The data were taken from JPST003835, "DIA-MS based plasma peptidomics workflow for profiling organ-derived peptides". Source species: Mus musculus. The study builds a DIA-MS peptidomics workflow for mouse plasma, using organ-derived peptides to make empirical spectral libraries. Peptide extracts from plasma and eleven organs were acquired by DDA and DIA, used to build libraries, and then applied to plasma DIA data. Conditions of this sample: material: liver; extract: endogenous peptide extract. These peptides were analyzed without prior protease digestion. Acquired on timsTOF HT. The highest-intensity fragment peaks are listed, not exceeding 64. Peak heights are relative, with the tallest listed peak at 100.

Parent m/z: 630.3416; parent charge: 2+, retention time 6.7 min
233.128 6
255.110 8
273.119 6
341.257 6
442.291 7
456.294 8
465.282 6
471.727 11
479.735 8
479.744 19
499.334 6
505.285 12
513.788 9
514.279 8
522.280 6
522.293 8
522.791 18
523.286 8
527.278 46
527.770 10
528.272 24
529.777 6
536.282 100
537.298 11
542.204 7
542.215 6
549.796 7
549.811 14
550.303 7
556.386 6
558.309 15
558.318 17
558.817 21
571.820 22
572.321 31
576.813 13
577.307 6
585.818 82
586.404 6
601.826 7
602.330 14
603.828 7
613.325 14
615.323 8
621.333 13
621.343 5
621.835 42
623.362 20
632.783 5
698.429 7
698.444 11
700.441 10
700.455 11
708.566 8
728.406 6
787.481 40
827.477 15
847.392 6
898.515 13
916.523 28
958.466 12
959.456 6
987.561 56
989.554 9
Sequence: GSQAESNRKLVA
Assignment confidence: almost certain
Modified residues: none
Molecular formula: C51H90N18O19
Theoretical neutral mass: 1258.6630 Da
Mass error: +4.5 ppm
Matched intensity: 55%
Bonds covered: 10 of 11
Protein: Long-chain fatty acid transport protein 5 (Slc27a5, Q4LDG0)
Residues: 509-520
Measured neutral mass: 1258.669 Da
Ion assignments:
586.40 y5
700.44 y6
787.48 y7
916.52 y8
987.56 y9
558.31 y10++
601.83 y11++
273.12 b3
958.47 b9
479.74 b9++
536.28 b10++
585.82 b11++
898.52 y8-H2O
549.80 y10-NH3++
255.11 b3-H2O
542.22 b6-H2O
527.28 b10-H2O++
527.77 b10-NH3++
576.81 b11-H2O++
577.31 b11-NH3++
621.33 precursor-H2O++
621.84 precursor-NH3++
341.26 int(KLV)
550.30 y10-NH3++ isotope